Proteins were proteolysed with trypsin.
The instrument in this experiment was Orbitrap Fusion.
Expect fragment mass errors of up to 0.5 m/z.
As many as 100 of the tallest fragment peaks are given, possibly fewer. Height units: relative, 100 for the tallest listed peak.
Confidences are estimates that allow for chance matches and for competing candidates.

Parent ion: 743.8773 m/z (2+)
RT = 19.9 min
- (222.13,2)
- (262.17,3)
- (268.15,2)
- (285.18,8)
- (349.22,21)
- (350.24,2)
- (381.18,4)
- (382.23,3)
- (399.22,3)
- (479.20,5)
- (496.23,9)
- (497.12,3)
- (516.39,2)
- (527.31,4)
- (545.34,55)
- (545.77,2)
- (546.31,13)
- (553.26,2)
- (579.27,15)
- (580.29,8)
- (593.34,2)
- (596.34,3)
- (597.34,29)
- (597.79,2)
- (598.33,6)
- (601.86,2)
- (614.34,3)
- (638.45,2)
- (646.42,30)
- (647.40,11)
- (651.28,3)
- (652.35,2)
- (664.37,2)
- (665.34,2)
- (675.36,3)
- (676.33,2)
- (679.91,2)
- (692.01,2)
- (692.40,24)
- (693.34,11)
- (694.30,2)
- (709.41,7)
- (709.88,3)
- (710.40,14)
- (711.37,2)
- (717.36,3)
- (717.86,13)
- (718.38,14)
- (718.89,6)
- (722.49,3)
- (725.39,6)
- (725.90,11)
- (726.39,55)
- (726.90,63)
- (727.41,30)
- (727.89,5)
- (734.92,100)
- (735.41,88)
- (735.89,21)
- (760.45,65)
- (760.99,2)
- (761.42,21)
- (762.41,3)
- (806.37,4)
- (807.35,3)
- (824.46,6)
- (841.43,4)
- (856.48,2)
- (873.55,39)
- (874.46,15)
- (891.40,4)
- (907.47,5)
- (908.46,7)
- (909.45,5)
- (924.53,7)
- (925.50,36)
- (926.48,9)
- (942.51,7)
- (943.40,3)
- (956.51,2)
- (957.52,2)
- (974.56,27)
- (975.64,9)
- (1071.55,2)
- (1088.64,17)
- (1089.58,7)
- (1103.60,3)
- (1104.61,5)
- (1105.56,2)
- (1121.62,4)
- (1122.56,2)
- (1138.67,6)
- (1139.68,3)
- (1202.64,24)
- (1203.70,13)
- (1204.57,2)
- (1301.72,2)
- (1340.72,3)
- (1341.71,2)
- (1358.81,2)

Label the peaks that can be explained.
262.17 -> y2; 349.22 -> y3; 545.34 -> y5; 646.42 -> y6; 760.45 -> y7; 873.55 -> y8; 974.56 -> y9; 1088.64 -> y10; 1202.64 -> y11; 601.86 -> y11^2; 1301.72 -> y12; 1358.81 -> y13; 679.91 -> y13^2; 285.18 -> b3; 399.22 -> b4; 614.34 -> b6; 841.43 -> b8; 942.51 -> b9; 1138.67 -> b11; 527.31 -> y5-H2O; 856.48 -> y8-NH3; 956.51 -> y9-H2O; 1071.55 -> y10-NH3; 268.15 -> b3-NH3; 381.18 -> b4-H2O; 496.23 -> b5-NH3; 596.34 -> b6-H2O; 597.34 -> b6-NH3; 709.41 -> b7-H2O; 710.40 -> b7-NH3; 824.46 -> b8-NH3; 924.53 -> b9-H2O; 925.50 -> b9-NH3; 1121.62 -> b11-NH3; 734.92 -> prec-H2O^2; 350.24 -> y3 M+1; 497.12 -> b5-NH3 M+1; 647.40 -> y6 M+1; 711.37 -> b7-NH3 M+1; 874.46 -> y8 M+1; 926.48 -> b9-NH3 M+1; 943.40 -> b9 M+1; 975.64 -> y9 M+1; 1089.58 -> y10 M+1; 1122.56 -> b11-NH3 M+1; 1139.68 -> b11 M+1; 1203.70 -> y11 M+1

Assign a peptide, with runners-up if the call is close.
QGVNNTINTPVSDK
Confidence: 0.99

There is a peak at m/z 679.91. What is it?
The identity of the m/z 679.91 peak is y13^2: the last 13 residues (GVNNTINTPVSDK), charge 2+.

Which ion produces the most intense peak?
The peak at m/z 734.92 comes from prec-H2O^2, that is, the whole peptide after loss of water.

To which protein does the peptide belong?
L-lactate dehydrogenase 2 (ldh2, P0CW93, Bifidobacterium longum), residues 286 to 299.

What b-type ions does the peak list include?
b3, b4, b6, b8, b9 and b11.